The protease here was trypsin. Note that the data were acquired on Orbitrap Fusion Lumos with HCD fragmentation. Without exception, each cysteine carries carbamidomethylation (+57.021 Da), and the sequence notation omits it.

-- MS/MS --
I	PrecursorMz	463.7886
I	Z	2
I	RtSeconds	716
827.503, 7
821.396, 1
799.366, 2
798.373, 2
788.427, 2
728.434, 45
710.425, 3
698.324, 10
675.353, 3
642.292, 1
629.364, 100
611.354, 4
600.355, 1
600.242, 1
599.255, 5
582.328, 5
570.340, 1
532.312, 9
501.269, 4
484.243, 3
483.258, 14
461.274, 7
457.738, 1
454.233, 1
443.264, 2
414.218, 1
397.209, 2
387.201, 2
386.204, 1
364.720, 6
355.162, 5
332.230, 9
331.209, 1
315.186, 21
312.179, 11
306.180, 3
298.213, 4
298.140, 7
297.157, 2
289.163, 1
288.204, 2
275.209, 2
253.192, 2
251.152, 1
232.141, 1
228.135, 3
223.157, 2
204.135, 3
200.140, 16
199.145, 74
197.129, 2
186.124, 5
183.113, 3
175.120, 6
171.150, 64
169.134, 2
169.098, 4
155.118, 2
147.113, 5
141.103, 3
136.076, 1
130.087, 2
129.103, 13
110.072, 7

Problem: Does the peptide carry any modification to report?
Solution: No, there is none to report.

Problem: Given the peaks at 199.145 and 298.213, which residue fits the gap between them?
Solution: The gap equals 99.068 and corresponds to valine (V), which has a residue mass of 99.068.

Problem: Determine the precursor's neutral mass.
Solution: The expression (m/z − 1.00728) × 2 evaluates to 925.563 Da.

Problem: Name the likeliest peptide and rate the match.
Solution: VVVPAEGKK
Probability correct: 0.99
Other candidates: none

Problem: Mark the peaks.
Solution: 629.364 -> y6, 199.145 -> b2, 171.150 -> a2, 728.434 -> y7, 315.186 -> y6^2, 483.258 -> internal PAEGK, 129.103 -> y1-H2O, 332.230 -> y3, 532.312 -> y5, 461.274 -> y4, 827.503 -> y8, 298.140 -> internal PAE, 364.720 -> y7^2, 355.162 -> internal PAEG, 186.124 -> internal GK, 147.113 -> y1, 611.354 -> y6-H2O, 169.098 -> internal PA, 298.213 -> b3, 141.103 -> internal PA-CO, 710.425 -> y7-H2O, 306.180 -> y6-H2O^2, 130.087 -> y1-NH3, 169.134 -> internal VP-CO, 197.129 -> internal VP, 275.209 -> y2, 443.264 -> y4-H2O, 397.209 -> internal VPAE, 386.204 -> internal AEGK

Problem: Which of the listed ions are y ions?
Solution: y1, y2, y3, y4, y5, y6, y7 and y8.

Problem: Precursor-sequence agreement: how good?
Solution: The expected m/z is 463.7871, making the error +3.2 ppm.

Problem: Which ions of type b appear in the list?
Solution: b2 and b3.